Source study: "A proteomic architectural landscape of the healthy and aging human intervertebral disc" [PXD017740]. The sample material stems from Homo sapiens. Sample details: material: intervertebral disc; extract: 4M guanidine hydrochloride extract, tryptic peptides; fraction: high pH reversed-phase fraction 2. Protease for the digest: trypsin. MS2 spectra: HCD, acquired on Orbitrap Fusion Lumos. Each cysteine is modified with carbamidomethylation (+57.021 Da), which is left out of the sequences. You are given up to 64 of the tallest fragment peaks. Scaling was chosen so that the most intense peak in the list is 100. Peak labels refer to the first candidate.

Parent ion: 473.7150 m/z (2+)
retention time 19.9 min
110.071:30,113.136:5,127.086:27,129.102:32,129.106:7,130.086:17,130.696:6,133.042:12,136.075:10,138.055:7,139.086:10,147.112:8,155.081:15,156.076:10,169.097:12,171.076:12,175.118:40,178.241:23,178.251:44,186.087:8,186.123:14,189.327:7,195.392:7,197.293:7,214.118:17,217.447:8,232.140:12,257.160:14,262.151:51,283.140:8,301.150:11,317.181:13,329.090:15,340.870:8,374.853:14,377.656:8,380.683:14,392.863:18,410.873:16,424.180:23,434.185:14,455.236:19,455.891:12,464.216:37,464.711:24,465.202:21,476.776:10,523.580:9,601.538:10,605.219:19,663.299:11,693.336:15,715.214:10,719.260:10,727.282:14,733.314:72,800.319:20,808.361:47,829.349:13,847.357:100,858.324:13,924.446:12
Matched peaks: y1 147.112 | y6 733.314 | y7 847.357 | y7^2+ 424.180 | b2 214.118 | b3 301.150 | b7 800.319 | y1-H2O 129.102 | y1-NH3 130.086 | y7-H2O 829.349 | b3-H2O 283.140 | a2 186.123 | precursor-H2O^2+ 464.711 | precursor-NH3^2+ 465.202 | immonium Y 136.075
ID: VNSAYQDK with a sodium ion in place of a proton (+21.982 Da); the site is not settled
How sure: strong, 90%
Runners-up: nothing close
Species: Homo sapiens
Measured neutral mass: 945.415 Da